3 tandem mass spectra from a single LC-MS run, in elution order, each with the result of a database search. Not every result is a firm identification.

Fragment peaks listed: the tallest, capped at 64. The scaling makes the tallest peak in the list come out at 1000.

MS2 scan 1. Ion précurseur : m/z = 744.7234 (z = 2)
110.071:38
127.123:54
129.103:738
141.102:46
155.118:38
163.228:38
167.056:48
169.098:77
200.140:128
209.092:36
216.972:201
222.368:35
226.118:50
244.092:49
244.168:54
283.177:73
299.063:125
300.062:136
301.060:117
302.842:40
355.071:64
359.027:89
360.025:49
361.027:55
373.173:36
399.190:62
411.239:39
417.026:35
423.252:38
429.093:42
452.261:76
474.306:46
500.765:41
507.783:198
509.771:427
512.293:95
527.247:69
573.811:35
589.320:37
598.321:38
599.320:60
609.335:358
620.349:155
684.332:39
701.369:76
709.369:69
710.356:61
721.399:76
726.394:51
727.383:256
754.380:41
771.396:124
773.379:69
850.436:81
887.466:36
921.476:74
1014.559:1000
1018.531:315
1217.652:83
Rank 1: unassigned

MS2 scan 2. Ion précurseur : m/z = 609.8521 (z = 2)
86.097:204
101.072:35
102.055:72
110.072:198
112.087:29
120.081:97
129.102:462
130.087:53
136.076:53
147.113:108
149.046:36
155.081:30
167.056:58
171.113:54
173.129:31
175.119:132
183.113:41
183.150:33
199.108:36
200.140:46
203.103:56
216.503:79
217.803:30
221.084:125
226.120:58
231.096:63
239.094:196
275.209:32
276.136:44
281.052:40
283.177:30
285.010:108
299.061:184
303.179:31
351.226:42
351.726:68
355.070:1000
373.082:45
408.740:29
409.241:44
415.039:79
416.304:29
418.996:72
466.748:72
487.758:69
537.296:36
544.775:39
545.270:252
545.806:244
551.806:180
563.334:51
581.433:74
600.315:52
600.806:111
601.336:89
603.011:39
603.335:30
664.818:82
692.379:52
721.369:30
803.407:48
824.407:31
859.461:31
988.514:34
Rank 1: KNLQEVFGKR
Match probability: 35%
Annotation: 86.097 is immonium L/I, 101.072 is immonium Q, 102.055 is immonium E, 112.087 is immonium R-17, 120.081 is immonium F, 175.119 is y(1), 226.120 is b(2)-17, 537.296 is y(9)-17^2, 545.806 is y(9)^2, 601.336 is parent-17^2, 859.461 is b(7)

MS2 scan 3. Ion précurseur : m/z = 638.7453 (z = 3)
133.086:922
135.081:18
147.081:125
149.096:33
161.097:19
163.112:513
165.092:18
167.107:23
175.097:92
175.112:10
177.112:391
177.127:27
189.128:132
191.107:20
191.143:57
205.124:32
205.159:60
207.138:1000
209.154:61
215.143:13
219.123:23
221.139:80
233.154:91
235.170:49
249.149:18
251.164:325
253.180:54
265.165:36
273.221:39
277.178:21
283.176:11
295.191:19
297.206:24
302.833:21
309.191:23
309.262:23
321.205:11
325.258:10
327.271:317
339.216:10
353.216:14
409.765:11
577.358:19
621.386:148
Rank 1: unidentified

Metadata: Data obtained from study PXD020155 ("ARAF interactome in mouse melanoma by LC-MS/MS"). This one is from Mus musculus. Experimental condition: strain: NRAS-mutated mouse melanoma cells; material: cultured melanoma cells; medium: HAM F-12 with 10% fetal bovine serum; extract: anti-ARAF immunoprecipitation, on-bead tryptic digest. The proteins underwent trypsin digestion. Instrument: Q Exactive HF-X; fragmentation: HCD.